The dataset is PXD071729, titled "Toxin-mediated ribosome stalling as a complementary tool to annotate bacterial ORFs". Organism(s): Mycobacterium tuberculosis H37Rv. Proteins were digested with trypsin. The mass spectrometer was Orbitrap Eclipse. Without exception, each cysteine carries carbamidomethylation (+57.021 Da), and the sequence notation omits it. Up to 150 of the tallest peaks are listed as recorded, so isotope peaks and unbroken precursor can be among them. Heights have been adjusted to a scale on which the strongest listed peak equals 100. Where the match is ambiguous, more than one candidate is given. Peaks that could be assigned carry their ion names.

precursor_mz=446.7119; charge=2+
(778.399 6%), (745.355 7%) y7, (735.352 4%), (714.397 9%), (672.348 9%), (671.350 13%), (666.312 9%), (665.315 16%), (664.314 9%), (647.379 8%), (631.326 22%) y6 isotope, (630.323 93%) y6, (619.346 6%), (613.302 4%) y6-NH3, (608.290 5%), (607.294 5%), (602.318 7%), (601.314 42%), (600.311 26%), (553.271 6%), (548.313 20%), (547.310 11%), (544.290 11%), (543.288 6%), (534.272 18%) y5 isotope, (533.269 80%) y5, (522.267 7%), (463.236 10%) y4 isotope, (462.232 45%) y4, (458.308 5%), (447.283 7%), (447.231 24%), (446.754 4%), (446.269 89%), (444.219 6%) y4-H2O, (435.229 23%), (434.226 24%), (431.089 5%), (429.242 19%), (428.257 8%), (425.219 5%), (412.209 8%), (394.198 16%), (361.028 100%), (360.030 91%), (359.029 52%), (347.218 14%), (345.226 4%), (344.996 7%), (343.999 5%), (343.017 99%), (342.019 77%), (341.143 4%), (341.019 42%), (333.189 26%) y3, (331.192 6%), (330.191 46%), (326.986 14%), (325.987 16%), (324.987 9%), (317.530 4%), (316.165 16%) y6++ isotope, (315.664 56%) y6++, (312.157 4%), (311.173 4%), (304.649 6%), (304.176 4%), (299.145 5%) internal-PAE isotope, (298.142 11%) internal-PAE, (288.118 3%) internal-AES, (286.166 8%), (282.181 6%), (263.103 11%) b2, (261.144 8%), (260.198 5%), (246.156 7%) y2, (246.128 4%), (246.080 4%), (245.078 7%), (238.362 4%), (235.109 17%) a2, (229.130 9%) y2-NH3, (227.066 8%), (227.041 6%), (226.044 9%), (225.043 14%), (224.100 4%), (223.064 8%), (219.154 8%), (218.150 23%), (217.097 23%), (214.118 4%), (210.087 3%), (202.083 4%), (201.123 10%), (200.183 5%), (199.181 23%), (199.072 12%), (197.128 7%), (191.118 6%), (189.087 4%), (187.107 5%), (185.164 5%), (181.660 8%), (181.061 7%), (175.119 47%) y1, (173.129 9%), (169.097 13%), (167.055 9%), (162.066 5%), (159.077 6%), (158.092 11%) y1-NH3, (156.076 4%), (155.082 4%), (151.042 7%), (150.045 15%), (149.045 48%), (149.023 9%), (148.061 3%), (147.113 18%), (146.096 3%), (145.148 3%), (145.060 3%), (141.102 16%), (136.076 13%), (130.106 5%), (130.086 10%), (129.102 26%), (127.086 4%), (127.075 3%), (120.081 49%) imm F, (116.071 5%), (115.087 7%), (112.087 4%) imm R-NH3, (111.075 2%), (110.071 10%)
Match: FDPAESAR (confident)
Modified residues: none
Molecular formula: C38H57N11O14
Calculated mass: 891.4086 Da
Error: +0.7 ppm
Matched intensity: 26%
Protein match: Phage-related replication protein (Rv0923c, I6XWK6)
Protein's organism: Mycobacterium tuberculosis
Measured neutral mass: 891.409 Da
Residues the ladder does not order: none